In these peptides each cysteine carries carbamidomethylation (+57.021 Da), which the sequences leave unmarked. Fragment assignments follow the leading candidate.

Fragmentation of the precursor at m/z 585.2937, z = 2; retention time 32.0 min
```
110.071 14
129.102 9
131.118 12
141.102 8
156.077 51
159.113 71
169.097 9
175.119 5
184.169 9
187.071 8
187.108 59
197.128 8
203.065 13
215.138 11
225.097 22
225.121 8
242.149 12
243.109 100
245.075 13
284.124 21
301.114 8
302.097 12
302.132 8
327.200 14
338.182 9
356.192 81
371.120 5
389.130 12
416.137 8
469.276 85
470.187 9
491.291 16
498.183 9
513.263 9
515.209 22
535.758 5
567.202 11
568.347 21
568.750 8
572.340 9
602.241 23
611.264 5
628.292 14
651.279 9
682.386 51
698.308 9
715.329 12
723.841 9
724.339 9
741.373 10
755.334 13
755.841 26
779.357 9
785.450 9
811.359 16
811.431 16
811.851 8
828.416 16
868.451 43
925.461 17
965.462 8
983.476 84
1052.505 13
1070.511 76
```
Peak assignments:
156.077  y1 +H
243.109  y2 +S
356.192  y3 +I
469.276  y4 +I
568.347  y5 +V
682.386  y6 +N
811.431  y7 +E
868.451  y8 +G
983.476  y9 +D
1070.511  y10 +S
535.758  y10^2
187.108  b2 +VS
302.132  b3 +D
602.241  b6 +GEN
225.097  y2-18
338.182  y3-18
965.462  y9-18
1052.505  y10-18
169.097  b2-18
284.124  b3-18
470.187  b5-18
159.113  a2
187.071  GE internal
203.065  SD internal
301.114  GEN internal
302.097  DGE internal
327.200  NVI internal
389.130  SDGE internal
110.071  imm H
First choice: VSDGENVIISH (prob. 99%)
Chemical formula: C49H80N14O19 | Calculated monoisotopic mass: 1168.5724 Da | Precursor error: +0.4 ppm | Backbone bonds with an ion: 10 of 10 | Protein match: Patatin-like phospholipase domain-containing protein 2 (PNPLA2, Q96AD5) | Residues: 121-131 | Organism: Homo sapiens | Precursor neutral mass: 1168.573 Da

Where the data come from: Sample origin: Homo sapiens. Note that fragmentation was by HCD.